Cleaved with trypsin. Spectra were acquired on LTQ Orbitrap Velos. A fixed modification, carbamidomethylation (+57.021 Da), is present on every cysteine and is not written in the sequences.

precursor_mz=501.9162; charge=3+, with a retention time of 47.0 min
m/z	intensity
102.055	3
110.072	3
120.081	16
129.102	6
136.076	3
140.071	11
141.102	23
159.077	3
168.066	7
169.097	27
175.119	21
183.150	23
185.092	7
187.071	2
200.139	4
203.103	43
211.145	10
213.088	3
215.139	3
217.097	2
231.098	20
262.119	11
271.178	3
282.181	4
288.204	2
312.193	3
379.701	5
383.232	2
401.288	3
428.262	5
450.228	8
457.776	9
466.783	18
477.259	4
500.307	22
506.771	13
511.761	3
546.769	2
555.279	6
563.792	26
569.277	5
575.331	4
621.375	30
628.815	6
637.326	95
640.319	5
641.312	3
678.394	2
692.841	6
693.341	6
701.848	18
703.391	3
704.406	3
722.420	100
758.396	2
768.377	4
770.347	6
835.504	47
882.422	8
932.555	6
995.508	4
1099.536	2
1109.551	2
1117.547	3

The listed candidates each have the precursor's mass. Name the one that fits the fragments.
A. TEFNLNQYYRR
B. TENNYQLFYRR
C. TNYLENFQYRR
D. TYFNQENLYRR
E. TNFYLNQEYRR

Choose A, TEFNLNQYYRR. Matches (b and y ions) = 7 for A, 4 for B, 2 for C, 2 for D and 2 for E.

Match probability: 0.99
Interpreted peaks: 637.33 = y9++, 203.10 = a2, 563.79 = y8++, 175.12 = y1, 231.10 = b2, 701.85 = y10++, 120.08 = F immonium, 506.77 = y7++, 262.12 = internal-FN, 882.42 = y6-NH3, 450.23 = y6++, 693.34 = y10-NH3++, 628.82 = y9-NH3++, 692.84 = y10-H2O++, 555.28 = y8-NH3++, 640.32 = y4-NH3, 995.51 = y7-NH3, 477.26 = y3-NH3, 768.38 = y5-NH3, 136.08 = Y immonium, 213.09 = b2-H2O, 102.06 = E immonium, 1109.55 = y8-NH3